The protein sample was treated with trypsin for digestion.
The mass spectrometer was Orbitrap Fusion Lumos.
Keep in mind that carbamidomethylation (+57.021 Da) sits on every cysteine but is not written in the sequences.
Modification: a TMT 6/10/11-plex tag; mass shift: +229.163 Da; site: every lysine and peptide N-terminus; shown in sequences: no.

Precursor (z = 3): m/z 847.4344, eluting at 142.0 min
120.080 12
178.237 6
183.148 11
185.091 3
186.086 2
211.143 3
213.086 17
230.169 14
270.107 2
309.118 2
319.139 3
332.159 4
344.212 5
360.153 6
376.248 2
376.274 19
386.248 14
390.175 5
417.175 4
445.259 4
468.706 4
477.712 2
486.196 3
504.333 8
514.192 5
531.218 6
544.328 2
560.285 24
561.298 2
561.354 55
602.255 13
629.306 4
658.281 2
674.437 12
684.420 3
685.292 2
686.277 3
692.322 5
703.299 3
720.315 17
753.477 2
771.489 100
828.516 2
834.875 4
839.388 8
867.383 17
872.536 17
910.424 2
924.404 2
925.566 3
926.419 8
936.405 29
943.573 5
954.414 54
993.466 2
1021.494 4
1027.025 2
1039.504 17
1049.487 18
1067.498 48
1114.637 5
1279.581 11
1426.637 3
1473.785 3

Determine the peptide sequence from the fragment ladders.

Precursor: m/z 847.4344; charge: 3+; neutral mass: 2539.281 Da.

Take water plus a proton (19.018) as the start and read the y series from the C-terminus:
y1 376.274: +357.256 = K(+229.16)
y2 504.333: +128.059 = Q
y3 561.354: +57.021 = G
y4 674.437: +113.083 = L/I
y5 771.489: +97.052 = P
y6 872.536: +101.047 = T
y7 943.573: +71.037 = A
y9 1114.637: +171.064 = a mass that would fit G + N
y 1473.785: +359.148 = an open gap
Last y ion to MH+: 1066.50 = an open gap

b ladder as read from the N-terminus, with a proton (1.007) as the base:
b1 344.212: +343.205 = N with the terminal +229.16
b2 445.259: +101.047 = T
b3 560.285: +115.026 = D
b4 720.315: +160.030 = C(+57.02)
b5 867.383: +147.068 = F
b6 954.414: +87.031 = S
b7 1067.498: +113.084 = L/I
b9 1279.581: +212.083 = a mass that would fit D + P
b10 1426.637: +147.056 = F

Sequence with mass gaps: NTDCFSL<212.083>F<171.064>ATPLGQK. Each L may be isoleucine.

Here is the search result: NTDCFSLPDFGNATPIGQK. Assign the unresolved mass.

PD weighs 212.080, for the gap of 212.083.
GN weighs 171.064, for the gap of 171.064.
Total: 2539.278 Da calculated, 2539.281 Da from the precursor.

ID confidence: 0.99
Peak identities:
imm. F	120.08
LP-28 internal	183.15
PD-28 internal	185.09
NA internal	186.09
LP internal	211.14
PD internal	213.09
tag ion	230.17
FGN internal	319.14
b1	344.21
PDF internal	360.15
y1	376.27
y5^2	386.25
FGNA internal	390.18
PDFG internal	417.18
b2	445.26
y2	504.33
PDFGN internal	531.22
y3-17	544.33
b3	560.29
y3	561.35
PDFGNA internal	602.26
y4	674.44
a4	692.32
b4	720.32
y5	771.49
a5	839.39
b5	867.38
y6	872.54
y7-18	925.57
a6	926.42
b6-18	936.41
y7	943.57
b6	954.41
y17-18^2	1039.50
b7-18	1049.49
b7	1067.50
y9	1114.64
b9	1279.58
b10	1426.64
y12	1473.79